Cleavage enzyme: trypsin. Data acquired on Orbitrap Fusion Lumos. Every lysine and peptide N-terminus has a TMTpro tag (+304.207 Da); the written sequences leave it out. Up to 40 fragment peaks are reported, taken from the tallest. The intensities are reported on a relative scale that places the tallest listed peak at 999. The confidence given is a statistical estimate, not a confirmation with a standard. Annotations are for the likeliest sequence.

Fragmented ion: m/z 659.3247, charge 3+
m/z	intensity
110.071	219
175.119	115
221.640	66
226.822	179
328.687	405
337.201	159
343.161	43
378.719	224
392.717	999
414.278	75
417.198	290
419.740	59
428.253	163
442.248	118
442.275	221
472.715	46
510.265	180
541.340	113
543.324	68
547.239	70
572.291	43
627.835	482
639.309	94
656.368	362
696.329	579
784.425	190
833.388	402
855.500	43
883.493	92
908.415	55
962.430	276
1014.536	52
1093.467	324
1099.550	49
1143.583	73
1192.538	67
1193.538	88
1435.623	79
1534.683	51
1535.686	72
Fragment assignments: 175.119 = y1, 510.265 = y4, 639.309 = y5, 696.329 = y6, 833.388 = y7, 417.198 = y7^2, 962.430 = y8, 1093.467 = y9, 547.239 = y9^2, 1192.538 = y10, 1435.623 = y12, 1534.683 = y13, 442.275 = b1, 221.640 = b1^2, 541.340 = b2, 656.368 = b3, 328.687 = b3^2, 784.425 = b4, 392.717 = b4^2, 883.493 = b5, 442.248 = b5^2, 1014.536 = b6, 1143.583 = b7, 572.291 = b7^2, 472.715 = y8-H2O^2, 414.278 = a1, 855.500 = a5, 343.161 = internal VDQ, 110.071 = H immonium, 1193.538 = y10 13C, 1535.686 = y13 13C
Best match: HVDQVMEHGEYATR 99%
Modified residues: only the fixed ones | Molecular formula: C78[13C]7H131N23[15N]2O27S | Theoretical neutral mass: 1974.9542 Da | Error: -1.0 ppm | Intensity explained: 80% | Observed mass: 1974.952 Da